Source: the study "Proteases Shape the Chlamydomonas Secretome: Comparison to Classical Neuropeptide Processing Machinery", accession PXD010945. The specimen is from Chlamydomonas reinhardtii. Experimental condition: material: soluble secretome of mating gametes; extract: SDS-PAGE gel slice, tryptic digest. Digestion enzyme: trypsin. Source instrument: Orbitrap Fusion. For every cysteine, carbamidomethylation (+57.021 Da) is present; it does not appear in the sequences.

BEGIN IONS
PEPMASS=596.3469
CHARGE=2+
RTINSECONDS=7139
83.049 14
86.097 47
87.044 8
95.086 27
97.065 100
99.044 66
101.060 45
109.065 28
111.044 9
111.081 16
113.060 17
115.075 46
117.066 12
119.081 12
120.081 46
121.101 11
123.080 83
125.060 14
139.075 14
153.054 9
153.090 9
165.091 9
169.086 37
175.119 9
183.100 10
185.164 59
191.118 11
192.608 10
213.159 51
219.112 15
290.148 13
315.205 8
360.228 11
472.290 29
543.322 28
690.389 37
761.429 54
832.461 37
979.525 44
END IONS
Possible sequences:
  LVFAAFAPLSR (0.99)
PTMs: none
Chemical formula: C58H90N14O13
Calculated mass: 1190.6812 Da
Order not shown by the fragments: L1-V2, P8-S10
What each peak is:
ion	m/z
y1	175.119
y4	472.290
y5	543.322
y6	690.389
y7	761.429
y8	832.461
y9	979.525
b2	213.159
b3	360.228
a2	185.164
internal FA-CO	191.118
internal FA	219.112
internal FAA	290.148
imm. L/I	86.097
imm. F	120.081